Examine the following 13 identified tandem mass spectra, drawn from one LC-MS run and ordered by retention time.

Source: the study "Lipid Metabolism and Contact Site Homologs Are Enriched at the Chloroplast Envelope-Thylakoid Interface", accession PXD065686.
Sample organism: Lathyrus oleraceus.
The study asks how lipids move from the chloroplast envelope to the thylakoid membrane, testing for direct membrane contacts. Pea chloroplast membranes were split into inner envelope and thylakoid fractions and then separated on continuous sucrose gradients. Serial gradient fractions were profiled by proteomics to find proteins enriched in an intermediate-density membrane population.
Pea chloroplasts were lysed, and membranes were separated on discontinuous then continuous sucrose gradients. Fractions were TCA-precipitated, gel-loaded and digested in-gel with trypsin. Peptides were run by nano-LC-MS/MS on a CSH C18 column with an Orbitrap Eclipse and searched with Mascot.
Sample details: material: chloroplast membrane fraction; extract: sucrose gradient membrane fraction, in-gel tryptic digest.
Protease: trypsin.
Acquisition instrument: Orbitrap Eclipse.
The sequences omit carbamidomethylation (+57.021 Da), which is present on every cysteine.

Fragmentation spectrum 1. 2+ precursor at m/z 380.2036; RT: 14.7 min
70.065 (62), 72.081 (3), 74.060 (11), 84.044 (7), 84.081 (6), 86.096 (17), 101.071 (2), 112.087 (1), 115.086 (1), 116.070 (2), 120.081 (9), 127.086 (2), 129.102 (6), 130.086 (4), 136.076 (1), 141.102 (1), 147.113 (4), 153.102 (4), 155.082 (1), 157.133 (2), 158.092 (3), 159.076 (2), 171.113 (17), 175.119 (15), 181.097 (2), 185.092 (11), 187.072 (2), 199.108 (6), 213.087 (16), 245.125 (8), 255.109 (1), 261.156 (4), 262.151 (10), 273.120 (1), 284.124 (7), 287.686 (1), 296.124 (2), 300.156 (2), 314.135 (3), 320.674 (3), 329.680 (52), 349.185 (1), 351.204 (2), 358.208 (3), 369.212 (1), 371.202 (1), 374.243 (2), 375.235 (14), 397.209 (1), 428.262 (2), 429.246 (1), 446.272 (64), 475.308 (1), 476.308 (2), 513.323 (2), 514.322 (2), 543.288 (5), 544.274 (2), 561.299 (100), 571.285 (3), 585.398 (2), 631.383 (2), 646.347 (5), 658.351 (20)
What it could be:
1) TPDALSR - high, 99%
Modified residues: none
Elemental formula: C31H54N10O12
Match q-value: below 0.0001
Order not fixed by the main ion series: none
Assigned peaks: 561.299 [y5] | 446.272 [y4] | 70.065 [imm. P] | 329.680 [y6++] | 658.351 [y6] | 86.096 [imm. L/I] | 171.113 [a2] | 213.087 [internal PD] | 175.119 [y1] | 375.235 [y3] | 185.092 [internal PD-CO] | 74.060 [a1] | 262.151 [y2] | 245.125 [y2-NH3] | 284.124 [internal PDA] | 199.108 [b2] | 543.288 [y5-H2O] | 320.674 [y6-H2O++] | 158.092 [y1-NH3] | 358.208 [y3-NH3] | 314.135 [b3] | 181.097 [b2-H2O] | 296.124 [b3-H2O] | 159.076 [internal DA-CO] | 544.274 [y5-NH3] | 187.072 [internal DA] | 428.262 [y4-H2O] | 300.156 [internal DAL] | 371.202 [parent-H2O++] | 112.087 [imm. R-NH3] | 429.246 [y4-NH3] | 397.209 [internal PDAL]

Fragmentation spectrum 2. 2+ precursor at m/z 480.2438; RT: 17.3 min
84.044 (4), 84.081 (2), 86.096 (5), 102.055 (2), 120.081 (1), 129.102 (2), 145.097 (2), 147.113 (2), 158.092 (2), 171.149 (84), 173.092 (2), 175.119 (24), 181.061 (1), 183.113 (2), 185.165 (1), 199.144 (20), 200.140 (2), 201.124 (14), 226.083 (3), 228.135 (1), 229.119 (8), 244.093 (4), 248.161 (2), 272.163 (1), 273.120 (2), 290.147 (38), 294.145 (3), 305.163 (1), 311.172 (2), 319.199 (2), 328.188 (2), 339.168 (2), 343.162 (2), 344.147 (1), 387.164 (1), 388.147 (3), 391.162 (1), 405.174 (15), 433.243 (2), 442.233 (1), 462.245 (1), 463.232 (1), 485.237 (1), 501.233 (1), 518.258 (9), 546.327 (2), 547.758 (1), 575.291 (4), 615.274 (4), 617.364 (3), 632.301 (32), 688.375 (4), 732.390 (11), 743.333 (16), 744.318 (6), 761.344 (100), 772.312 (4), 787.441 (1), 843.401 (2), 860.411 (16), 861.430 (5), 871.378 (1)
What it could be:
1) VVENIDDR - high, 99%
Modified residues: none
Elemental formula: C39H66N12O16
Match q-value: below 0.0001
Order not fixed by the main ion series: none
Assigned peaks: 761.344 [y6] | 171.149 [a2] | 290.147 [y2] | 632.301 [y5] | 175.119 [y1] | 199.144 [b2] | 743.333 [y6-H2O] | 860.411 [y7] | 405.174 [y3] | 518.258 [y4] | 744.318 [y6-NH3] | 86.096 [imm. L/I] | 615.274 [y5-NH3] | 244.093 [internal EN] | 84.044 [imm. E-H2O] | 226.083 [internal EN-H2O] | 388.147 [y3-NH3] | 158.092 [y1-NH3] | 273.120 [y2-NH3] | 343.162 [internal VEN] | 102.055 [imm. E] | 200.140 [internal NI-CO] | 328.188 [b3] | 501.233 [y4-NH3] | 387.164 [y3-H2O] | 228.135 [internal NI] | 442.233 [b4]
Likely co-fragmented peptide: VEDALNATK [z=2] - 147.113 [y1] | 229.119 [b2] | 248.161 [y2] | 319.199 [y3] | 344.147 [b3] | 433.243 [y4] | 546.327 [y5] | 617.364 [y6] | 732.390 [y7] | 861.430 [y8]

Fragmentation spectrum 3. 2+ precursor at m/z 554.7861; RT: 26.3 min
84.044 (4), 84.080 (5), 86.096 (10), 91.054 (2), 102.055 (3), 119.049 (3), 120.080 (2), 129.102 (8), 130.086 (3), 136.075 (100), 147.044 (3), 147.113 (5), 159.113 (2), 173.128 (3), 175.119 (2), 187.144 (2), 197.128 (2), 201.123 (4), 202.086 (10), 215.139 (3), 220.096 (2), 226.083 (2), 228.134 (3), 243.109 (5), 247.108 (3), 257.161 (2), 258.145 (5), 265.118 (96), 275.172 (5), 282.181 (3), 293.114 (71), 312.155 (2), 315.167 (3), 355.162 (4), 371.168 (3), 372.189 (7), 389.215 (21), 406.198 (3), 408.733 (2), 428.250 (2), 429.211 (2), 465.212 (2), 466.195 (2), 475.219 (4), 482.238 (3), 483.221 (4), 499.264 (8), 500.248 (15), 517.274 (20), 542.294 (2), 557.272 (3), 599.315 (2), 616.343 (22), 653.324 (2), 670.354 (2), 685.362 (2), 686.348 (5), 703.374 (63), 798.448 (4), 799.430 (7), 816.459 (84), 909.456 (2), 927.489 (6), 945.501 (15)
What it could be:
1) YELSVQNQK - high, 99%
Modified residues: none
Elemental formula: C48H77N13O17
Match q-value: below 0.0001
Order not fixed by the main ion series: none
Assigned peaks: 136.075 [imm. Y] | 265.118 [a2] | 816.459 [y7] | 293.114 [b2] | 703.374 [y6] | 616.343 [y5] | 389.215 [y3] | 517.274 [y4] | 500.248 [y4-NH3] | 945.501 [y8] | 86.096 [imm. L/I] | 129.102 [y1-H2O] | 499.264 [y4-H2O] | 799.430 [y7-NH3] | 372.189 [y3-NH3] | 927.489 [y8-H2O] | 275.172 [y2] | 243.109 [internal QN] | 686.348 [y6-NH3] | 147.113 [y1] | 258.145 [y2-NH3] | 84.080 [imm. K-NH3] | 84.044 [imm. E-H2O] | 201.123 [internal LS] | 798.448 [y7-H2O] | 475.219 [b4-H2O] | 406.198 [b3] | 102.055 [imm. E] | 371.168 [internal QNQ] | 173.128 [internal LS-CO] | 315.167 [internal SVQ] | 130.086 [y1-NH3] | 228.134 [internal VQ] | 257.161 [y2-H2O] | 599.315 [y5-NH3] | 428.250 [internal LSVQ] | 429.211 [internal SVQN] | 408.733 [y7++] | 685.362 [y6-H2O]

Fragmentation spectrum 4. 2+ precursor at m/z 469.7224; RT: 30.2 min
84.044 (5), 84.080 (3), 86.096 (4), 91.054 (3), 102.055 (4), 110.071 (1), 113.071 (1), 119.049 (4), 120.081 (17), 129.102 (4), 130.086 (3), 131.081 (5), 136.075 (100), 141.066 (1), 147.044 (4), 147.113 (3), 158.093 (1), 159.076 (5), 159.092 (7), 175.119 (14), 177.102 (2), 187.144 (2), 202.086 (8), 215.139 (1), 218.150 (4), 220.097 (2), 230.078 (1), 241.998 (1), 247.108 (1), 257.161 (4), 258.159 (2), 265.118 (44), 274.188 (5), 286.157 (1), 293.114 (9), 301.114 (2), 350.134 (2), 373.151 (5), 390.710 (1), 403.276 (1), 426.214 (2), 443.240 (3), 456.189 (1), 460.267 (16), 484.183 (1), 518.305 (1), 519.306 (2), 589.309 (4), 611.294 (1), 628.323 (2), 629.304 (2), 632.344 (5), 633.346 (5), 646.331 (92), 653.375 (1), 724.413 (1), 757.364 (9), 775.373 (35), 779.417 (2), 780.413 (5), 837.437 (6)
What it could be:
1) YEGEWVR - high, 99%
Modified residues: none
Elemental formula: C43H59N11O13
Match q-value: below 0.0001
Order not fixed by the main ion series: none
Assigned peaks: 136.075 [imm. Y] | 646.331 [y5] | 265.118 [a2] | 775.373 [y6] | 460.267 [y3] | 175.119 [y1] | 293.114 [b2] | 757.364 [y6-H2O] | 159.092 [imm. W] | 274.188 [y2] | 373.151 [internal GEW] | 84.044 [imm. E-H2O] | 589.309 [y4] | 257.161 [y2-NH3] | 102.055 [imm. E] | 443.240 [y3-NH3] | 258.159 [internal WV-CO] | 629.304 [y5-NH3] | 350.134 [b3] | 628.323 [y5-H2O] | 286.157 [internal WV] | 158.093 [y1-NH3]

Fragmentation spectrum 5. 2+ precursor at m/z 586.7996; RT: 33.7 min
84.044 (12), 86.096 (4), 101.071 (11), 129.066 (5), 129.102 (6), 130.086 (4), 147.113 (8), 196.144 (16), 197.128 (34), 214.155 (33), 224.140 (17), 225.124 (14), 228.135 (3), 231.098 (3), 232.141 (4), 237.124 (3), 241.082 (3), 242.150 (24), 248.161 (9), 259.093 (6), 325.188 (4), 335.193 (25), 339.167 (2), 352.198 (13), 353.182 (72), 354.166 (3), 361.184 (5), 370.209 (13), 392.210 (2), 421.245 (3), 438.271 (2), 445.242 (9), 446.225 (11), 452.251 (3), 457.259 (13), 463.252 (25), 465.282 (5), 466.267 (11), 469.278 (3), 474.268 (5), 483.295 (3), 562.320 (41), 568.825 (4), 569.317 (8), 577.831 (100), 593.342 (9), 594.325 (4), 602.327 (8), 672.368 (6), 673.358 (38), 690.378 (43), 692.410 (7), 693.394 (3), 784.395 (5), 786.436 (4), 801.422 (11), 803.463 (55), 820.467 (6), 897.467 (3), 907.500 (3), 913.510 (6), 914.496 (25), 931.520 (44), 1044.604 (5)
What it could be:
1) EELQAQIEGR - fairly high, 90%
Modified residues: none
Elemental formula: C48H81N15O19
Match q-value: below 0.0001
Order not fixed by the main ion series: G9-R10
Assigned peaks: 673.358 [y6] | 84.044 [imm. E-H2O] | 101.071 [imm. Q] | 801.422 [y7] | 602.327 [y5] | 259.093 [b2] | 474.268 [y4] | 361.184 [y3] | 784.395 [y7-NH3] | 86.096 [imm. L/I] | 232.141 [y2] | 231.098 [a2] | 354.166 [b3-H2O] | 241.082 [b2-H2O] | 392.210 [y7-H2O++]
Likely co-fragmented peptide: QLQLQVQSTK [z=2] - 147.113 [y1] | 242.150 [b2] | 248.161 [y2] | 335.193 [y3] | 370.209 [b3] | 463.252 [y4] | 483.295 [b4] | 562.320 [y5] | 690.378 [y6] | 803.463 [y7] | 931.520 [y8] | 1044.604 [y9]

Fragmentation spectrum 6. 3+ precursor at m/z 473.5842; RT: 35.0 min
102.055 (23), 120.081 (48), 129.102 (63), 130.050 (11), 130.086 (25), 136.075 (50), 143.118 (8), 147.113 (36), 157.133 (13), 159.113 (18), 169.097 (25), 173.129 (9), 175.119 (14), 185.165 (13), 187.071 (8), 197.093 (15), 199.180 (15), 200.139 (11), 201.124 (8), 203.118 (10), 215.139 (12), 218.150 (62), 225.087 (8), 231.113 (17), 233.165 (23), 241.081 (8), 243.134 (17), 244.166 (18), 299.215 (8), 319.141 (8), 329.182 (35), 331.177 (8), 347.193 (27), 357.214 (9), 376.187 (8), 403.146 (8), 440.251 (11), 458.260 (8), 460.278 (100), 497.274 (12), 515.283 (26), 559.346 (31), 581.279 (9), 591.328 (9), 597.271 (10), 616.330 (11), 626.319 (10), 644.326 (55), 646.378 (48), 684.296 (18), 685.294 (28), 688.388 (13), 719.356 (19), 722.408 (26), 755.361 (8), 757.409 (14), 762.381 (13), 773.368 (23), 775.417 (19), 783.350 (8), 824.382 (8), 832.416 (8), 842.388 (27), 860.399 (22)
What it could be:
1) KLDTGEESVLEAK - high, 99%
Modified residues: none
Elemental formula: C60H103N15O24
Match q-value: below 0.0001
Order not fixed by the main ion series: K1-D3
Assigned peaks: 460.278 [y4] | 129.102 [y1-H2O] | 218.150 [y2] | 644.326 [b6] | 646.378 [y6] | 147.113 [y1] | 329.182 [y3-H2O] | 559.346 [y5] | 842.388 [b8-H2O] | 347.193 [y3] | 515.283 [b5] | 130.086 [y1-NH3] | 773.368 [b7] | 102.055 [imm. E] | 860.399 [b8] | 775.417 [y7] | 243.134 [internal LE] | 757.409 [y7-H2O] | 497.274 [b5-H2O] | 215.139 [internal LE-CO] | 616.330 [a6] | 200.139 [y2-H2O] | 440.251 [b4-H2O] | 626.319 [b6-H2O] | 357.214 [b3] | 403.146 [internal DTGE] | 458.260 [b4] | 187.071 [internal GE] | 201.124 [y2-NH3] | 755.361 [b7-H2O]

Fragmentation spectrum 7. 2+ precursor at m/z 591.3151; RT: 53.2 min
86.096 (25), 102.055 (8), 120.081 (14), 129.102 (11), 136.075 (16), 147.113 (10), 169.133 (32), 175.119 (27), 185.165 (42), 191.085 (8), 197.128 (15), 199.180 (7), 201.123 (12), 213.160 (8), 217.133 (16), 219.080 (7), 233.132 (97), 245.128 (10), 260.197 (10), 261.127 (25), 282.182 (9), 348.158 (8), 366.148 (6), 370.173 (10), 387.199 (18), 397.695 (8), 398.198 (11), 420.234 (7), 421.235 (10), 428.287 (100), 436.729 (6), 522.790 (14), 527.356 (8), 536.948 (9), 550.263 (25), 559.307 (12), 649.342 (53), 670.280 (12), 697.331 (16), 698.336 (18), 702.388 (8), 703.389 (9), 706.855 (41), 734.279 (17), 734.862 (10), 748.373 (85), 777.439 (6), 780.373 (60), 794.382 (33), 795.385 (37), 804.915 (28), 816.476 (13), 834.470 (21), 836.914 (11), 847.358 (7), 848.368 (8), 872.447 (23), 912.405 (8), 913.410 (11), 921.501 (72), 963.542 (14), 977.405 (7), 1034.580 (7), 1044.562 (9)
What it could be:
1) M[Oxidation]ISGSYVPALK - high, 99%
Modified residues: oxidation on M1
Elemental formula: C53H88N12O16S
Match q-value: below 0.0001
Order not fixed by the main ion series: G4-Y6, P8-A9
Assigned peaks: 428.287 [y4] | 233.132 [a2] | 921.501 [y9] | 86.096 [imm. L/I] | 261.127 [b2] | 834.470 [y8] | 136.075 [imm. Y] | 197.128 [b2-CH4SO] | 129.102 [y1-H2O] | 147.113 [y1] | 260.197 [y2] | 282.182 [internal PAL] | 348.158 [b3] | 527.356 [y5] | 1034.580 [y10]
Likely co-fragmented peptide: GERM[Oxidation]EDLEPFYPDR [z=3] - 175.119 [y1] | 387.199 [y3] | 550.263 [y4] | 697.331 [y5] | 734.279 [b6] | 794.382 [y6] | 847.358 [b7]

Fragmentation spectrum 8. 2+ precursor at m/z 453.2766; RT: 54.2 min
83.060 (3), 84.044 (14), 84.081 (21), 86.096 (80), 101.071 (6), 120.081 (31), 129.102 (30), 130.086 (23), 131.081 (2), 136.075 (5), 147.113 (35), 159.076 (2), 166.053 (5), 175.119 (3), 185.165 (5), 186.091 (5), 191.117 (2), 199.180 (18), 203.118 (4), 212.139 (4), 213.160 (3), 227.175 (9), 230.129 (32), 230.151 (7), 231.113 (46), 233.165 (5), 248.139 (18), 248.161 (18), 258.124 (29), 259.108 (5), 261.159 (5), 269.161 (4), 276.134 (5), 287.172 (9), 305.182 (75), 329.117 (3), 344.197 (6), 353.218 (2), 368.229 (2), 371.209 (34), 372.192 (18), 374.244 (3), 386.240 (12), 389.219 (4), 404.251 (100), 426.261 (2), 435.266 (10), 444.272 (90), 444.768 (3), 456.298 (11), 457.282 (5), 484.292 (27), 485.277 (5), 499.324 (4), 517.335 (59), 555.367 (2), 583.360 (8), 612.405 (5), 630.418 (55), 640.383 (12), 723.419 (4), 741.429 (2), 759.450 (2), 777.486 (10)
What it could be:
1) QFLIVGTK - high, 99%
Modified residues: none
Elemental formula: C43H72N10O11
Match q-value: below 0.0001
Order not fixed by the main ion series: none
Assigned peaks: 404.251 [y4] | 444.272 [parent-H2O++] | 86.096 [imm. L/I] | 305.182 [y3] | 517.335 [y5] | 630.418 [y6] | 147.113 [y1] | 371.209 [b3-H2O] | 120.081 [imm. F] | 129.102 [y1-H2O] | 258.124 [b2-H2O] | 484.292 [b4-H2O] | 130.086 [y1-NH3] | 84.081 [imm. K-NH3] | 372.192 [b3-NH3] | 199.180 [internal LI-CO] | 248.161 [y2] | 248.139 [a2] | 84.044 [imm. Q-NH3] | 640.383 [b6-H2O] | 386.240 [y4-H2O] | 777.486 [y7] | 227.175 [internal LI] | 287.172 [y3-H2O] | 583.360 [b5-H2O] | 230.151 [y2-H2O] | 101.071 [a1] | 276.134 [b2] | 185.165 [internal IV-CO] | 233.165 [internal FL-CO] | 485.277 [b4-NH3] | 259.108 [b2-NH3] | 261.159 [internal FL] | 612.405 [y6-H2O] | 499.324 [y5-H2O] | 389.219 [b3] | 213.160 [internal IV] | 444.768 [parent-NH3++] | 374.244 [internal FLI] | 131.081 [internal GT-CO] | 159.076 [internal GT] | 741.429 [b7-H2O]

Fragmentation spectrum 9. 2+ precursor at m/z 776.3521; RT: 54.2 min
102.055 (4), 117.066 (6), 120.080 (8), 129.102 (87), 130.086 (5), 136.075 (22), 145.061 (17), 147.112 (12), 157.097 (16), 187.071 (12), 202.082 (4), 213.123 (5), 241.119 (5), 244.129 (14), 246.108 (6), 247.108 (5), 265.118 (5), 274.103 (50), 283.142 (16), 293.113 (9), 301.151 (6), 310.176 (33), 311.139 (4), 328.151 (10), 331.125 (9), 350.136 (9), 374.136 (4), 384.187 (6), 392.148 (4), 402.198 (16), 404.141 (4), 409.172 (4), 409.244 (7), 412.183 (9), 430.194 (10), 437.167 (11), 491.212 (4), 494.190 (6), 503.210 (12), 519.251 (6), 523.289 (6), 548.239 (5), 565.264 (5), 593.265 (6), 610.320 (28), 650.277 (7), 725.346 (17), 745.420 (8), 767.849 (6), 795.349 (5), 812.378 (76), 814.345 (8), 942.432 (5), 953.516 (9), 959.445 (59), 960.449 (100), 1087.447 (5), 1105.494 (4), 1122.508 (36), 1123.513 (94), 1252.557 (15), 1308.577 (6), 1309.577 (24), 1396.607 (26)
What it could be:
1) GVSGEYFSDSNVYK - high, 99%
Modified residues: none
Elemental formula: C69H98N16O25
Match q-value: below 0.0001
Order not fixed by the main ion series: G1-V2
Assigned peaks: 129.102 [a2] | 812.378 [y7] | 959.445 [y8] | 274.103 [internal SGE] | 1122.508 [y9] | 310.176 [y2] | 610.320 [y5] | 136.075 [imm. Y] | 145.061 [internal SG] | 725.346 [y6] | 283.142 [b4-H2O] | 157.097 [b2] | 402.198 [a5] | 244.129 [b3] | 187.071 [internal GE] | 147.112 [y1] | 437.167 [internal SGEY] | 430.194 [b5] | 350.136 [internal GEY] | 293.113 [internal EY] | 412.183 [b5-H2O] | 120.080 [imm. F] | 409.244 [y3] | 117.066 [internal SG-CO] | 523.289 [y4] | 1308.577 [y11] | 301.151 [b4] | 130.086 [y1-NH3] | 795.349 [y7-NH3] | 265.118 [internal EY-CO] | 202.082 [internal SN] | 404.141 [internal SDSN] | 311.139 [internal YF] | 102.055 [imm. E] | 1105.494 [y9-NH3]

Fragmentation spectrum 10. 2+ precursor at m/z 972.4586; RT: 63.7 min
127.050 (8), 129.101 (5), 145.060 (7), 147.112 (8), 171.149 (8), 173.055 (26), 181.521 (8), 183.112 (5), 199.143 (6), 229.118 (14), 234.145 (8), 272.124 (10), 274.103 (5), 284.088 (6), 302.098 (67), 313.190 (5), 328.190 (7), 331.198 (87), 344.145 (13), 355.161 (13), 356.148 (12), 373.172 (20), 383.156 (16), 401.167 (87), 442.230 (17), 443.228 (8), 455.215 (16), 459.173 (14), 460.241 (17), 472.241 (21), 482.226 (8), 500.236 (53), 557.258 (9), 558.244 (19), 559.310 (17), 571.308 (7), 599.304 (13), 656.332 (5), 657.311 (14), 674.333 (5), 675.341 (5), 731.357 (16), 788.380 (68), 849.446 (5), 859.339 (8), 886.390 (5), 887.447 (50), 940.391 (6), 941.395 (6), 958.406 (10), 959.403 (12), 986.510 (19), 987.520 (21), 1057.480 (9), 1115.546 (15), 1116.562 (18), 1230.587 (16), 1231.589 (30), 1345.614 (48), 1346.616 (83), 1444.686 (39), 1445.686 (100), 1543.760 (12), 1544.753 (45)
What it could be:
1) GDEVVVDDEVVGGDVEPSK - high, 99%
Modified residues: none
Elemental formula: C81H130N20O35
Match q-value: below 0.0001
Order not fixed by the main ion series: G1-D2, D8-E9
Assigned peaks: 401.167 [b4] | 331.198 [y3] | 788.380 [y8] | 302.098 [b3] | 500.236 [b5] | 887.447 [y9] | 1345.614 [y13] | 1444.686 [y14] | 173.055 [b2] | 987.520 [y10 iso1] | 472.241 [a5] | 373.172 [a4] | 986.510 [y10] | 442.230 [y4-H2O] | 559.310 [y5] | 460.241 [y4] | 383.156 [b4-H2O] | 731.357 [y7] | 1230.587 [y12] | 459.173 [internal VDDE] | 229.118 [internal EV] | 657.311 [y6-NH3] | 344.145 [internal DEV] | 599.304 [b6] | 1543.760 [y15] | 959.403 [b9 iso1] | 958.406 [b9] | 272.124 [internal GDV] | 234.145 [y2] | 147.112 [y1] | 482.226 [b5-H2O] | 171.149 [internal VV-CO] | 571.308 [a6] | 145.060 [a2] | 941.395 [b9-H2O iso1] | 940.391 [b9-H2O] | 199.143 [internal VV] | 284.088 [b3-H2O] | 313.190 [y3-H2O] | 274.103 [a3] | 129.101 [y1-H2O] | 656.332 [y6-H2O] | 674.333 [y6]

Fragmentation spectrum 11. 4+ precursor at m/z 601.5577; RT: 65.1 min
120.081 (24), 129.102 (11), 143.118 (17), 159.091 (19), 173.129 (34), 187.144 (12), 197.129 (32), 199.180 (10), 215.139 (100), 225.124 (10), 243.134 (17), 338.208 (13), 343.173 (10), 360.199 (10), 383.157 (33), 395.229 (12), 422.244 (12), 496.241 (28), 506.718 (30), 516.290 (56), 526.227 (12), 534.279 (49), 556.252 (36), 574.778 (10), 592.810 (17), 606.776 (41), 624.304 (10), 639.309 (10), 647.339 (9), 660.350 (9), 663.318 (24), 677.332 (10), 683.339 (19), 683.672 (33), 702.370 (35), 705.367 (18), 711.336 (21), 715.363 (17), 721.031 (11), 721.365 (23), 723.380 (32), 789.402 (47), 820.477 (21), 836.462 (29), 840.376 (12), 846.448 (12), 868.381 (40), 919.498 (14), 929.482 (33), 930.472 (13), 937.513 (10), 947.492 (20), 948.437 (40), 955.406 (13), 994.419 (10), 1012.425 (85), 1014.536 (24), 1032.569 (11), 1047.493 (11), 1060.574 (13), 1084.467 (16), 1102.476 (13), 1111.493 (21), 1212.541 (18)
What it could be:
1) ELLGAGHSVTILTVGDESSDKM[Oxidation]K - high, 99%
Modified residues: oxidation on M22
Elemental formula: C101H171N27O38S
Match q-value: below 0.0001
Order not fixed by the main ion series: E1-L2, G4-I11, S19-D20, K21-K23
Assigned peaks: 215.139 [a2] | 1012.425 [y9] | 606.776 [y11++] | 556.252 [y10++] | 683.672 [y20+++ iso1] | 506.718 [y9++] | 663.318 [y12++] | 721.365 [y21+++ iso1] | 711.336 [y6] | 1111.493 [y10] | 947.492 [b10-H2O] | 683.339 [y20+++] | 1212.541 [y11] | 243.134 [b2] | 955.406 [y8] | 338.208 [b3-H2O] | 1060.574 [b11-H2O] | 840.376 [y7] | 422.244 [y3] | 395.229 [b4-H2O] | 846.448 [b9-H2O] | 1047.493 [y10-CH4SO] | 129.102 [y1-H2O] | 721.031 [y21+++] | 624.304 [y5] | 225.124 [b2-H2O] | 574.778 [y11-CH4SO++] | 994.419 [y9-H2O] | 647.339 [y6-CH4SO] | 660.350 [b7-H2O]
Likely co-fragmented peptide: HETASINDFSWGVANR [z=3] - 360.199 [y3] | 516.290 [y5] | 526.227 [b5] | 639.309 [b6] | 702.370 [y6] | 789.402 [y7] | 868.381 [b8] | 1102.476 [b10]

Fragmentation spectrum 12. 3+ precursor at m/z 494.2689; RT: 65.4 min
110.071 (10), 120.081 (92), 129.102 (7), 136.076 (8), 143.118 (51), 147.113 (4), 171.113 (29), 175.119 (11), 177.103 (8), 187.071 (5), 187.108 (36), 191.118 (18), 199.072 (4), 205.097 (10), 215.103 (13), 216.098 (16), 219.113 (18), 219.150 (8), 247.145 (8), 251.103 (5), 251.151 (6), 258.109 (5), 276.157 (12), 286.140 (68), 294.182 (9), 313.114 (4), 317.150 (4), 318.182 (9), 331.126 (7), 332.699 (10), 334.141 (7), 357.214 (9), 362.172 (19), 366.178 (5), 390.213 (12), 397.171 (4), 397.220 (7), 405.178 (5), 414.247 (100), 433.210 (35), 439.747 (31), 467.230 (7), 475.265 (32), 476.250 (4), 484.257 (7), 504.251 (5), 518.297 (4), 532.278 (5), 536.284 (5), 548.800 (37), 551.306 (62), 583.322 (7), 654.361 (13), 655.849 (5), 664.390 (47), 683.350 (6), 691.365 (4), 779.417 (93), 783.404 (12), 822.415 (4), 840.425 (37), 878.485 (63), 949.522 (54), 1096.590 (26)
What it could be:
1) VADVFAVDIHPAAR - high, 99%
Modified residues: none
Elemental formula: C67H105N19O19
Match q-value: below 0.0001
Order not fixed by the main ion series: P11-A13
Assigned peaks: 414.247 [y4] | 779.417 [y7] | 120.081 [imm. F] | 286.140 [b3] | 878.485 [y8] | 551.306 [y5] | 949.522 [y9] | 143.118 [a2] | 664.390 [y6] | 548.800 [y10++] | 187.108 [internal DV-CO] | 433.210 [internal ADVF] | 475.265 [y9++] | 439.747 [y8++] | 171.113 [b2] | 1096.590 [y10] | 362.172 [internal DVF] | 219.113 [internal FA] | 191.118 [internal FA-CO] | 215.103 [internal DV] | 390.213 [y7++] | 276.157 [y5++] | 175.119 [y1] | 110.071 [imm. H] | 332.699 [y6++] | 318.182 [internal VFA] | 219.150 [internal VF-CO] | 247.145 [internal VF] | 397.220 [y4-NH3] | 251.151 [internal IH] | 187.071 [internal AD] | 532.278 [b5] | 366.178 [internal DIH] | 655.849 [y12++] | 691.365 [y13++]

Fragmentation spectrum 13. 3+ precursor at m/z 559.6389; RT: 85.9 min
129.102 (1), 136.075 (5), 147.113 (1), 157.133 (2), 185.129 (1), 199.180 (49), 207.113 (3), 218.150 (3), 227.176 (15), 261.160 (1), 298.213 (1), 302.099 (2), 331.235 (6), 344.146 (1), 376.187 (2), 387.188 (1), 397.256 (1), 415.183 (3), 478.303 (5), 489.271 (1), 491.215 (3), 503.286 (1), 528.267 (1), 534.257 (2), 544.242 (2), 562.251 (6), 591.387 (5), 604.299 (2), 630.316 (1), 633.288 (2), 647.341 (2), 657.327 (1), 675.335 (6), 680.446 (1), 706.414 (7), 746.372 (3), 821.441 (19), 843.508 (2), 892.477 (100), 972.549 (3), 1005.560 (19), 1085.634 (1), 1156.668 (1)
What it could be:
1) YAGTGAAIEYAVLHLK - fairly high, 90%
Modified residues: none
Elemental formula: C78H121N19O22
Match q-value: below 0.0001
Order not fixed by the main ion series: Y1-A6, A11-L13, H14-L15
Assigned peaks: 136.075 [imm. Y] | 972.549 [y8] | 207.113 [a2] | 843.508 [y7] | 147.113 [y1] | 680.446 [y6] | 1085.634 [y9] | 129.102 [y1-H2O] | 1156.668 [y10] | 397.256 [y3]
Likely co-fragmented peptide: LLADDLFLAK [z=2] - 218.150 [y2] | 227.176 [b2] | 298.213 [b3] | 331.235 [y3] | 478.303 [y4] | 528.267 [b5] | 591.387 [y5] | 706.414 [y6] | 821.441 [y7] | 892.477 [y8] | 1005.560 [y9]